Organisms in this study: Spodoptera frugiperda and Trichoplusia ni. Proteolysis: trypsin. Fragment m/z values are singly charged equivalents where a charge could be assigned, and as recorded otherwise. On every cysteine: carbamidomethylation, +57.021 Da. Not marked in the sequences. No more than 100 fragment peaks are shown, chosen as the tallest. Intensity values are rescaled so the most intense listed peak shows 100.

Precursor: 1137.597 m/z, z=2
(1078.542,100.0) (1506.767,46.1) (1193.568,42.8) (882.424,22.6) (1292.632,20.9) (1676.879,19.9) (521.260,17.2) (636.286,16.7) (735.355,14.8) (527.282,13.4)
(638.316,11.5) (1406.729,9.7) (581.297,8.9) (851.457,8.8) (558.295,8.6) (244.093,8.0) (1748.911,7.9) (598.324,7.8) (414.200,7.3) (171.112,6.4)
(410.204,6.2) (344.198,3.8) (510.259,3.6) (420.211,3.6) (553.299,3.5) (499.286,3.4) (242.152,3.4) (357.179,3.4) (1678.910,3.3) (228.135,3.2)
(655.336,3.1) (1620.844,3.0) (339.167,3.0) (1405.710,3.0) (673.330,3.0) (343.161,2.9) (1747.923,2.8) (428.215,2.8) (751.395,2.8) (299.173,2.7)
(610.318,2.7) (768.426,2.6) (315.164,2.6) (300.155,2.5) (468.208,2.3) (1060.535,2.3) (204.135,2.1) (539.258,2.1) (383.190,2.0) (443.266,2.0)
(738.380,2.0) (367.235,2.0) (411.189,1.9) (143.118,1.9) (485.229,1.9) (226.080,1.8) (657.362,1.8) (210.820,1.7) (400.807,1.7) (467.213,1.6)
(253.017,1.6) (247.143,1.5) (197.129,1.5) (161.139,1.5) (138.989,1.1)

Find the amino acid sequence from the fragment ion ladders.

Converting the precursor at m/z 1137.597 (2+) to neutral mass gives 2273.179 Da.

The y ladder begins at 19.018 (water plus a proton) and is read from the C-terminus:
y2 204.135: +185.117 = a gap that may be G + K (this step gives no order)
y4 420.211: +216.076 = a gap that may be D + T, or E + S (this step gives no order)
y5 521.260: +101.049 = T
y6 636.286: +115.026 = D
y7 735.355: +99.069 = V
y8 882.424: +147.069 = F
y10 1078.542: +196.118 = a gap that may be P + V (this step gives no order)
y11 1193.568: +115.026 = D
y12 1292.632: +99.064 = V
y13 1405.710: +113.078 = L/I
y14 1506.767: +101.057 = T
y16 1676.879: +170.112 = a gap that may be A + V, or G + L/I (this step gives no order)
y17 1747.923: +71.044 = A
MH+ exceeds the last y ion by 526.26, corresponding to unidentified residues

b-ion ladder, read starting at the N-terminus, from a single proton (1.007):
b2 171.112: +170.105 = a gap that may be A + V, or G + L/I (this step gives no order)
b3 300.155: +129.043 = E
b4 414.200: +114.045 = N
b5 527.282: +113.082 = L/I
b6 598.324: +71.042 = A
b7 655.336: +57.012 = G
b8 768.426: +113.090 = L/I

Together the steps give [170.105 Da]ENLAGLTLVD[196.118 Da]FVDT[216.076 Da][185.117 Da], with each open stretch written as its mass. L = Leu or Ile.

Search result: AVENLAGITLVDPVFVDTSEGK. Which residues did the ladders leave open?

Gap 170.105 -> AV (170.106)
Gap 196.118 -> PV (196.121)
Gap 216.076 -> SE (216.075)
Gap 185.117 -> GK (185.116)
The peptide's calculated mass is 2273.179 Da.

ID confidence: 0.99
Explained peaks: 1078.542 is y10 | 1506.767 is y14 | 1193.568 is y11 | 882.424 is y8 | 1292.632 is y12 | 1676.879 is y16 | 521.260 is y5 | 636.286 is y6 | 735.355 is y7 | 527.282 is b5 | 638.316 is b7-NH3 | 581.297 is b6-NH3 | 851.457 is b9-H2O | 558.295 is PVFVD internal | 244.093 is EN internal | 598.324 is b6 | 414.200 is b4 | 171.112 is b2 | 344.198 is PVF internal | 510.259 is b5-NH3 | 420.211 is y4 | 499.286 is a5 | 242.152 is LAG internal | 357.179 is ENL internal | 228.135 is NL internal | 655.336 is b7 | 339.167 is ENL-H2O internal | 1405.710 is y13 | 343.161 is VEN internal | 1747.923 is y17 | 428.215 is ENLA internal | 751.395 is b8-NH3 | 299.173 is NLA internal | 768.426 is b8 | 315.164 is y3-H2O | 300.155 is b3 | 1060.535 is y10-H2O | 204.135 is y2 | 443.266 is PVFV internal | 143.118 is a2 | 226.080 is EN-H2O internal | 247.143 is VF internal | 197.129 is PV internal